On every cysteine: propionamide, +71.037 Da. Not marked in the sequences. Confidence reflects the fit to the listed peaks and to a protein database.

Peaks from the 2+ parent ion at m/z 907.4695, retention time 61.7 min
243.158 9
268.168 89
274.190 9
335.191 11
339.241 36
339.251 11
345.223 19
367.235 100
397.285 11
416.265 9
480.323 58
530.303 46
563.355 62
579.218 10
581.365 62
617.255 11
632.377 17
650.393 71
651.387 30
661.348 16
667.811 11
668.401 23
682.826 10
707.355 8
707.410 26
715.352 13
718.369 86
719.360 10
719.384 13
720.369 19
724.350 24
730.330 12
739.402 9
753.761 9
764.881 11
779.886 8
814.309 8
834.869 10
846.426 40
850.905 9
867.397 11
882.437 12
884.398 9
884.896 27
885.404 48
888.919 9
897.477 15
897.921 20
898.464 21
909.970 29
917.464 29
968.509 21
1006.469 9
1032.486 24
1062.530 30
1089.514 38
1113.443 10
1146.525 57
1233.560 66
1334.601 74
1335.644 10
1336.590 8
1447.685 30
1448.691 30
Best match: [Delta:H(2)C(2)]-AIGVLTSGGDAQGMNAAVR (0.90)
Calculated monoisotopic mass: 1812.9152 Da
Share of listed intensity explained: 72%
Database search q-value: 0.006
Peak annotations:
268.168 b3
274.190 y2
339.241 a4
345.223 y3
367.235 b4
416.265 y4
480.323 b5
530.303 y5
563.355 b6-H2O
581.365 b6
650.393 b7-H2O
661.348 y6
667.811 y14²⁺
668.401 b7
707.410 b8-H2O
715.352 y15-H2O²⁺
718.369 y7
724.350 y15²⁺
764.881 y16-H2O²⁺
846.426 y8
897.477 b10
898.464 prec-H2O²⁺
917.464 y9
968.509 b11
1032.486 y10
1089.514 y11
1146.525 y12
1233.560 y13
1334.601 y14
1447.685 y15
1448.691 y15 13C

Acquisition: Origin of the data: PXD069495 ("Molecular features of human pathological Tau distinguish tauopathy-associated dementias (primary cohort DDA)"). The sample was sourced from Homo sapiens. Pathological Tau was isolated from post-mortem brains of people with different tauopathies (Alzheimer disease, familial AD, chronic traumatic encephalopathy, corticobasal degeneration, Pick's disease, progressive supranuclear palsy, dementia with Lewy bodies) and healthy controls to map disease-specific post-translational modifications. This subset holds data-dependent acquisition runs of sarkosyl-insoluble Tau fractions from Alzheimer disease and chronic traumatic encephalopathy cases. Sample conditions: material: cerebral cortex; clinical group: Alzheimer disease; extract: sarkosyl-insoluble fraction. Protease: trypsin. Instrument of acquisition: timsTOF Pro.